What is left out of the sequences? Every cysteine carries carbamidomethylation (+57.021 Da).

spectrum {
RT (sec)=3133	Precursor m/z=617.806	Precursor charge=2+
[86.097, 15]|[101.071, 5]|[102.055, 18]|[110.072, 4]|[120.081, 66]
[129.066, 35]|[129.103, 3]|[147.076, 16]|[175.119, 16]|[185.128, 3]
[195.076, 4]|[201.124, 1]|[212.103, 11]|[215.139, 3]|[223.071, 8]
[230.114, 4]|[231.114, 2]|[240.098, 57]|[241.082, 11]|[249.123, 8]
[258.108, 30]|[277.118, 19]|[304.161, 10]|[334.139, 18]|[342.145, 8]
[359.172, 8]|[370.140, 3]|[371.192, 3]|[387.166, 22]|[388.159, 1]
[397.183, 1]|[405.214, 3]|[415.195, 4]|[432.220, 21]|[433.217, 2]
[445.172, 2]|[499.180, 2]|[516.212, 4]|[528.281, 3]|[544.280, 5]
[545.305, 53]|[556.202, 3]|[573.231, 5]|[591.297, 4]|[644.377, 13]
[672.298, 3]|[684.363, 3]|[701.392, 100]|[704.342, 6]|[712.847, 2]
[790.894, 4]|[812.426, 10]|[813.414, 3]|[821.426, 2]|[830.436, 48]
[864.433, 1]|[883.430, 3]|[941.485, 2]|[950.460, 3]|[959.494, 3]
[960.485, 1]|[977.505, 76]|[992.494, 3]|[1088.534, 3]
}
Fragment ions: L/I immonium (86.097) | Q immonium (101.071) | a1 (102.055) | F immonium (120.081) | y1 (175.119) | a2 (230.114) | b2-H2O (240.098) | b2-NH3 (241.082) | FE-CO internal (249.123) | b2 (258.108) | FE internal (277.118) | y2 (304.161) | FEG internal (334.139) | LQE internal (371.192) | b3-H2O (387.166) | y3-NH3 (415.195) | y3 (432.220) | b4-H2O (516.212) | y4-NH3 (528.281) | y9-H2O²⁺ (544.280) | y4 (545.305) | b5-H2O (573.231) | y5 (644.377) | b6-H2O (672.298) | y6-NH3 (684.363) | y6 (701.392) | y7-H2O (812.426) | y7-NH3 (813.414) | y7 (830.436) | y8-H2O (959.494) | y8-NH3 (960.485) | y8 (977.505) | y9-NH3 (1088.534)
Assignment: EQFEGVLQER - 99%
Chemical formula: C53H83N15O19; Intensity explained: 81%; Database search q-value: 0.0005; Observed mass: 1233.597 Da; Residues the ladder does not order: E1-Q2

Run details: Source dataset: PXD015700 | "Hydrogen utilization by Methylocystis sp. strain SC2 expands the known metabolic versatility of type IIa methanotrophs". The sample analysed here came from Methylocystis hydrogenophila. Experimental condition: strain: SC2; material: cells. The protease here was trypsin. Spectra were acquired on Q Exactive.